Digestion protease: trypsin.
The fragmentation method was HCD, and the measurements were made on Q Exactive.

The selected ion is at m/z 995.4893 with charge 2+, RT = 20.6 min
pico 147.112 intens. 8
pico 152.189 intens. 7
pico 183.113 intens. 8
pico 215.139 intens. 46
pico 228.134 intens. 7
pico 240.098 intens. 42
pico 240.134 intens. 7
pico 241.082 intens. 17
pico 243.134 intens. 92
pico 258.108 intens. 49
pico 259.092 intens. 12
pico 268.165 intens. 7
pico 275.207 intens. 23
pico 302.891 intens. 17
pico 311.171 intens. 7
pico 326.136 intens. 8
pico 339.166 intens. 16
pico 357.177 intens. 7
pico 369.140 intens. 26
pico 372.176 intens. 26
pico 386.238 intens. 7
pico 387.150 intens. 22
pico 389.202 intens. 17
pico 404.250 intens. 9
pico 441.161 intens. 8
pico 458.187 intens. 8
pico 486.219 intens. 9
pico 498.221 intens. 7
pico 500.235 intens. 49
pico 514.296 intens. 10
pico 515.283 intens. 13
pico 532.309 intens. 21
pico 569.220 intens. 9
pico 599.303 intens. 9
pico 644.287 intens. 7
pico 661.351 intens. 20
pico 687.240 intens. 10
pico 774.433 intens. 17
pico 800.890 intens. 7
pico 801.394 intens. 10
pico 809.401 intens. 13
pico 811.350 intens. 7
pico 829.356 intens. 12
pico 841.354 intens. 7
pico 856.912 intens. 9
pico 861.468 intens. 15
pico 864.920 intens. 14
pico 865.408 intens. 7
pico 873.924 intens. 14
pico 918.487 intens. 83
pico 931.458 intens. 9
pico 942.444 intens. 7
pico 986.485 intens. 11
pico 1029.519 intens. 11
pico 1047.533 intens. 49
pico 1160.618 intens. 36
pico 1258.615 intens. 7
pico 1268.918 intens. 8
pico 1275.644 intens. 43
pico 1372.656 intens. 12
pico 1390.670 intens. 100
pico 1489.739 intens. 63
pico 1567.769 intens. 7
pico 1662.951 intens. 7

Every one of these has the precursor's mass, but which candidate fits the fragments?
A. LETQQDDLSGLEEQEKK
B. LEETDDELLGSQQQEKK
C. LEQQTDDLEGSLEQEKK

Select C (LEQQTDDLEGSLEQEKK).

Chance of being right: 99%
Explained peaks: 147.112 y1, 275.207 y2, 404.250 y3, 532.309 y4, 661.351 y5, 774.433 y6, 861.468 y7, 918.487 y8, 1047.533 y9, 1160.618 y10, 1275.644 y11, 1390.670 y12, 243.134 b2, 386.238 y3-H2O, 514.296 y4-H2O, 515.283 y4-NH3, 1029.519 y9-H2O, 1258.615 y11-NH3, 1372.656 y12-H2O, 865.408 y15-H2O²⁺, 215.139 a2, 986.485 precursor-H2O²⁺, 240.098 EQ-H2O internal, 258.108 EQ internal, 369.140 EQE-H2O internal, 387.150 EQE internal, 500.235 LEQE internal